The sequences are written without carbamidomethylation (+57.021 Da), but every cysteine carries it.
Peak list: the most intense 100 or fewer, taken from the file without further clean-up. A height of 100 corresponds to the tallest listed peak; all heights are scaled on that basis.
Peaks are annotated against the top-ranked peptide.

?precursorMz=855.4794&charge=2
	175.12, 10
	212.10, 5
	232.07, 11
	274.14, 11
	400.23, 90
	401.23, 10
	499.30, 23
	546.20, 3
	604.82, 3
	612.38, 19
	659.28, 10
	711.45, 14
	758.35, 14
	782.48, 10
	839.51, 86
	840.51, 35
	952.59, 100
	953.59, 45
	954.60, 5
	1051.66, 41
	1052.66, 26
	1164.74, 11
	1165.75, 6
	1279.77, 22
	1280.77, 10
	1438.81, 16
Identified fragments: y1 = 175.12 | y4 = 400.23 | y5 = 499.30 | y6 = 612.38 | y7 = 711.45 | y8 = 782.48 | y9 = 839.51 | y10 = 952.59 | y11 = 1051.66 | y12 = 1164.74 | y13 = 1279.77 | b2 = 232.07 | b6 = 546.20 | b7 = 659.28 | b8 = 758.35 | y4 isotope = 401.23 | y9 isotope = 840.51 | y10 isotope = 953.59 | y10 2nd isotope = 954.60 | y11 isotope = 1052.66 | y12 isotope = 1165.75 | y13 isotope = 1280.77
Potential peptides:
1. ACAGADLVIGAVLVPGAR [high]
Theoretical neutral mass: 1708.9294 Da
Bond coverage: 12 of 17
Stretches of unproven order: A1-C2, A3-A5, P15-A17

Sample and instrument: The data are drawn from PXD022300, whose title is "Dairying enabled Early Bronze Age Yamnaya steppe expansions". The sample: organism: Homo sapiens; material: dental calculus (ancient). Enzyme: trypsin. What were the spectra measured on? Q Exactive HF.